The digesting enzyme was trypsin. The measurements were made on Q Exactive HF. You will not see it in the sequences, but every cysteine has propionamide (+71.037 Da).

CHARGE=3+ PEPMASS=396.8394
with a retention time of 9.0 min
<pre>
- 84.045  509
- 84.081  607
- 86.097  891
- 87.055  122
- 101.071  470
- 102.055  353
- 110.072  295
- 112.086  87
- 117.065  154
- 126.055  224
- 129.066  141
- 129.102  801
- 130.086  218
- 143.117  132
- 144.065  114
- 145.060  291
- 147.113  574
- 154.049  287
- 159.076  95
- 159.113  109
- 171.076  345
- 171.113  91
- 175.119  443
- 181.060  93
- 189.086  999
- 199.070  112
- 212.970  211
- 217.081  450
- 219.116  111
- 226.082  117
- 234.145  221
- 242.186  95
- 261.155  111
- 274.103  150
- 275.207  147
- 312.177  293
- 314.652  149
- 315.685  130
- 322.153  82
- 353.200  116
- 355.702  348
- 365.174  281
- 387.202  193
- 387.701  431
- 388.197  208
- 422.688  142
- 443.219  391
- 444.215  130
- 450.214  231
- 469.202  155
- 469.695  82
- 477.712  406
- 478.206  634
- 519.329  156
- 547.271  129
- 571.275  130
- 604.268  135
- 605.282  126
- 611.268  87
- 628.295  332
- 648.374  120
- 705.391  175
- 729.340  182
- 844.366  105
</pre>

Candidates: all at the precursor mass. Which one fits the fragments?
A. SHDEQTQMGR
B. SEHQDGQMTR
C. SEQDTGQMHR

Answer: C (SEQDTGQMHR). Ion matches (b and y): 1 for A, 2 for B and 11 for C.

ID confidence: 0.99
Matched peaks: 84.045: imm(E-H2O); 101.071: imm(Q); 102.055: imm(E); 110.072: imm(H); 112.086: imm(R-NH3); 175.119: y1; 189.086: a2; 199.070: b2-H2O; 217.081: b2; 274.103: internal-DTG; 312.177: y2; 314.652: y5^2+; 365.174: y6^2+; 422.688: y7^2+; 443.219: y3; 477.712: y8-H2O^2+; 478.206: y8-NH3^2+; 571.275: y4; 611.268: y5-NH3; 628.295: y5; 729.340: y6; 844.366: y7